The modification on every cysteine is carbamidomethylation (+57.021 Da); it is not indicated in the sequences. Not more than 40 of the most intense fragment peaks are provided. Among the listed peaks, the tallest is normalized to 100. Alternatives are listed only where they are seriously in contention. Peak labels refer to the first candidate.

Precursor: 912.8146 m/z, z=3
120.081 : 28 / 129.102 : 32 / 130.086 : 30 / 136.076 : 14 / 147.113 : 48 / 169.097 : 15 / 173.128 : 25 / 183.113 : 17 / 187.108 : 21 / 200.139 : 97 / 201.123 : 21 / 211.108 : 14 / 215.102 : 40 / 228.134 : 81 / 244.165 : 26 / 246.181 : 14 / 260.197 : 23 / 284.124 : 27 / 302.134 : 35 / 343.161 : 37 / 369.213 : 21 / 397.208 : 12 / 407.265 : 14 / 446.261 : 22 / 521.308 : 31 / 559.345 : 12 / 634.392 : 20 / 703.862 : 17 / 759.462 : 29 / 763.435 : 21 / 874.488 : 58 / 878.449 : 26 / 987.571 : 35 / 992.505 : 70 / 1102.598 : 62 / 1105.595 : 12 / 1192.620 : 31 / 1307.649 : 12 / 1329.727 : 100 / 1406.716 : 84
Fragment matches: y1 (147.113); y2 (260.197); y3 (407.265); y4 (521.308); y5 (634.392); y6 (763.435); y8 (992.505); y9 (1105.595); y10 (1192.620); y11 (1307.649); y12 (1406.716); y12^2 (703.862); y19^2 (1102.598); y1-H2O (129.102); y1-NH3 (130.086); int. SL-CO (173.128); int. SL-H2O (183.113); int. VD-CO (187.108); int. AK (200.139); int. SL (201.123); int. VD (215.102); int. LN (228.134); int. VDS-H2O (284.124); int. VDS (302.134); int. LND (343.161); immonium F (120.081); immonium Y (136.076)
Proposed sequence: AAYLNKVELEAKVDSLNDEINFLK (confident)
Mods: none
Chemical formula: C123H198N30O40
Calculated mass: 2735.4382 Da
Precursor mass error: -5.9 ppm
Source protein: Keratin, type II cytoskeletal 4 (KRT4, P19013)
Organism: Homo sapiens
Stretches of unproven order: A1-N5, K6-K12, N17-D18

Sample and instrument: The sample comes from Homo sapiens. Recorded for this sample: material: saliva; clinical group: healthy; fraction: 5. Acquired with HCD fragmentation.